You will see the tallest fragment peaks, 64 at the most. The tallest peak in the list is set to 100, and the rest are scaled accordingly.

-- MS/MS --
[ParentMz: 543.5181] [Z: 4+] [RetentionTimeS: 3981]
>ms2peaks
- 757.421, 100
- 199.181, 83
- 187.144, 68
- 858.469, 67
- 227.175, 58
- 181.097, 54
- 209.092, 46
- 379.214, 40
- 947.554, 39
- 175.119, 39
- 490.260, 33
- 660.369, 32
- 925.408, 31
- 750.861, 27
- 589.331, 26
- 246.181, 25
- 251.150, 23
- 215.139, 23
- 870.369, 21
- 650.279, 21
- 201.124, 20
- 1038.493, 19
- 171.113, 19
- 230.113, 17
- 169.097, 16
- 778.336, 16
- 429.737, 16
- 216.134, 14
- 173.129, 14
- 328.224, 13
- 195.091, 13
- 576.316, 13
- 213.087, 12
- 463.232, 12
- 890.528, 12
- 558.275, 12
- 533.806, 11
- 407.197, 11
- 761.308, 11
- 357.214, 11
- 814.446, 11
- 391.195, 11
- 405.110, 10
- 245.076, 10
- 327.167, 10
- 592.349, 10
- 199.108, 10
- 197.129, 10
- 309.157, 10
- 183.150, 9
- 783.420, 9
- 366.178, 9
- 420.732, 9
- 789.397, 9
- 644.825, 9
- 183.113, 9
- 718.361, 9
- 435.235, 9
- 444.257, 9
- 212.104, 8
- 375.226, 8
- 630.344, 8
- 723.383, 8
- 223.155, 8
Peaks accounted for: 199.108 a2; 209.092 b2-H2O; 246.181 y2; 327.167 b6-H2O(2+); 357.214 y3-H2O; 366.178 DLH internal; 375.226 y3; 405.110 C[Carbamidomethyl]DE internal; 463.232 PDLH internal; 490.260 y4; 558.275 b10-H2O(2+); 576.316 PDLHL internal; 644.825 y10(2+); 650.279 y5; 723.383 PDLHLF internal; 750.861 y12(2+); 761.308 y6-NH3; 778.336 y6; 925.408 y7; 1038.493 y8
Match: EPTQSKPDLHLFQC[Carbamidomethyl]DEVK
Certainty: 0.99
Monoisotopic mass: 2170.0365 Da
Error: +3.1 ppm
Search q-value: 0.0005
Source protein: Epidermal growth factor receptor kinase substrate 8 (Eps8, Q08509)
Position in protein: 155-172
Species: Mus musculus

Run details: The specimen is from Mus musculus. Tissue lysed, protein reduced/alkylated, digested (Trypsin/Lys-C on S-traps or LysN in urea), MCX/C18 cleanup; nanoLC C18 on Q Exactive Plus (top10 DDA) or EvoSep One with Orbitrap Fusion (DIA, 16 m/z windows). The sample: genotype: wild type. Digestion was done with trypsin. The experiment used HCD for fragmentation.